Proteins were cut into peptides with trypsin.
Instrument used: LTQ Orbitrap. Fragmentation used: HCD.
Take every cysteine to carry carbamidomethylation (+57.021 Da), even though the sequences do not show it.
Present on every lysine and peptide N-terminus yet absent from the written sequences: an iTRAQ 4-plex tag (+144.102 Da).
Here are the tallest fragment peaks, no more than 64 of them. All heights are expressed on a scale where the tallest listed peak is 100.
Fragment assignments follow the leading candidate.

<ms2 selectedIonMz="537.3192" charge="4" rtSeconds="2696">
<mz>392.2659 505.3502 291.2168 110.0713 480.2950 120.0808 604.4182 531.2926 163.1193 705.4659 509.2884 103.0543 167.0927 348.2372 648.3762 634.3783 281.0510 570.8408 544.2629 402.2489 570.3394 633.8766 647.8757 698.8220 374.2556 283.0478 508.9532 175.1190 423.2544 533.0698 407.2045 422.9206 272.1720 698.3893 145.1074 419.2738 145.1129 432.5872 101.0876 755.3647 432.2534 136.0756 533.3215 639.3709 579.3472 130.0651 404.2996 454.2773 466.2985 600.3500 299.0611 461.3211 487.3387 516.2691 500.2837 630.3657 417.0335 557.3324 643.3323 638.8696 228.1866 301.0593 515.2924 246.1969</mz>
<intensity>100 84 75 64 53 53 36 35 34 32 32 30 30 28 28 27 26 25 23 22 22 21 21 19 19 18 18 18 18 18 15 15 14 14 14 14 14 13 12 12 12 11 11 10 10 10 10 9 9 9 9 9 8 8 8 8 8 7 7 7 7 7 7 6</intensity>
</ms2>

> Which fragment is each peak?
y2 392.2659
y3 505.3502
y1 291.2168
imm(H) 110.0713
b7++ 480.2950
imm(F) 120.0808
y4 604.4182
b4 531.2926
y5 705.4659
b10++ iso1 648.3762
y15+++ 634.3783
b9-H2O++ iso1 570.8408
b3 402.2489
b9-H2O++ 570.3394
b10++ 647.8757
a3 374.2556
parent-NH3++++ 533.0698
b10+++ iso1 432.5872
b10+++ 432.2534
parent-NH3++++ iso1 533.3215
b10-H2O++ iso1 639.3709
b9++ 579.3472
y3-H2O 487.3387
b5 630.3657
b10-H2O++ 638.8696

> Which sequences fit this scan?
TGVEVGKPTHFTVLTK (confident)

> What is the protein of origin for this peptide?
Filamin-C (FLNC, Q14315), residues 880 to 895.

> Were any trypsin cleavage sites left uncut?
Zero.

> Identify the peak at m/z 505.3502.
You are looking at y3 at m/z 505.3502, which corresponds to the last 3 residues (LTK), charge 1+.

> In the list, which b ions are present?
b3, b4, b5, b7, b9 and b10.